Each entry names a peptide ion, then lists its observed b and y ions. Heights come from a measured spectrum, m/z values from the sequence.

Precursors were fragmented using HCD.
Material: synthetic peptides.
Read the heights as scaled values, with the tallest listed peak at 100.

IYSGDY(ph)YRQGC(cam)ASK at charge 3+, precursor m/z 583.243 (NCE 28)
147.113 Th, 2 = y1
234.145 Th, 3 = y2
277.155 Th, 6 = b2
305.182 Th, 1 = y3
522.234 Th, 1 = y5
606.747 Th, 6 = y9++
664.260 Th, 3 = y10++
692.771 Th, 16 = y11++
736.287 Th, 100 = y12++
806.394 Th, 1 = y7
817.819 Th, 37 = y13++
969.457 Th, 2 = y8

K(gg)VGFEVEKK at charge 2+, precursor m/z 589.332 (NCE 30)
147.113 Th, 13 = y1
275.208 Th, 20 = y2
338.177 Th, 1 = b5++
342.214 Th, 18 = b2
399.235 Th, 3 = b3
404.250 Th, 8 = y3
503.319 Th, 6 = y4
546.303 Th, 3 = b4
632.361 Th, 8 = y5
675.346 Th, 4 = b5
774.414 Th, 6 = b6
779.430 Th, 7 = y6
836.451 Th, 100 = y7
903.457 Th, 11 = b7
935.520 Th, 17 = y8
1031.552 Th, 4 = b8

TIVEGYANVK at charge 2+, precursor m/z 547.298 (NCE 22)
147.113 Th, 2 = y1
215.139 Th, 88 = b2
314.207 Th, 20 = b3
360.224 Th, 2 = y3
431.261 Th, 4 = y4
440.232 Th, 38 = y8++
443.250 Th, 9 = b4
496.774 Th, 2 = y9++
500.271 Th, 1 = b5
594.325 Th, 4 = y5
651.346 Th, 30 = y6
780.389 Th, 38 = y7
879.457 Th, 100 = y8

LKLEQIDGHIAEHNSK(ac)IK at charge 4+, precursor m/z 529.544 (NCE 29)
147.113 Th, 30 = y1
242.186 Th, 59 = b2
260.197 Th, 5 = y2
355.270 Th, 8 = b3
384.722 Th, 20 = y6++
406.900 Th, 6 = b11+++
425.898 Th, 56 = y11+++
430.302 Th, 5 = y3
464.241 Th, 16 = y12+++
484.762 Th, 16 = y8++
501.935 Th, 5 = y13+++
517.334 Th, 26 = y4
517.785 Th, 7 = b9++
541.304 Th, 32 = y9++
544.622 Th, 8 = y14+++
574.327 Th, 31 = b10++
587.636 Th, 7 = y15+++
609.846 Th, 21 = b11++
619.327 Th, 14 = b16+++
625.330 Th, 100 = y16+++
631.377 Th, 42 = y5
638.344 Th, 55 = y11++
668.029 Th, 37 = y17+++
674.367 Th, 24 = b12++
695.857 Th, 87 = y12++
752.399 Th, 69 = y13++
768.436 Th, 16 = y6
816.429 Th, 60 = y14++
840.483 Th, 14 = b7
880.950 Th, 37 = y15++
897.479 Th, 17 = y7
968.516 Th, 24 = y8
1081.600 Th, 7 = y9

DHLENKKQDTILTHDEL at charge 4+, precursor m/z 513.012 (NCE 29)
132.102 Th, 38 = y1
253.093 Th, 73 = b2
364.185 Th, 19 = y6++
366.177 Th, 22 = b3
370.184 Th, 9 = b9+++
403.867 Th, 17 = b10+++
420.727 Th, 4 = y7++
433.230 Th, 5 = b7++
441.561 Th, 6 = b11+++
495.220 Th, 21 = b4
497.259 Th, 12 = b8++
554.773 Th, 19 = b9++
596.967 Th, 32 = b15+++
605.297 Th, 100 = b10++
609.263 Th, 5 = b5
614.278 Th, 56 = y5
639.982 Th, 52 = b16+++
661.839 Th, 44 = b11++
727.362 Th, 95 = y6
768.904 Th, 6 = b13++
840.446 Th, 12 = y7

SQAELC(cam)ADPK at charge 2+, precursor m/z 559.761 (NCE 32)
147.113 Th, 5 = y1
216.098 Th, 76 = b2
244.166 Th, 100 = y2
287.135 Th, 18 = b3
359.193 Th, 6 = y3
416.178 Th, 6 = b4
430.230 Th, 6 = y4
529.262 Th, 2 = b5
590.260 Th, 15 = y5
703.344 Th, 18 = y6
832.387 Th, 17 = y7
903.424 Th, 53 = y8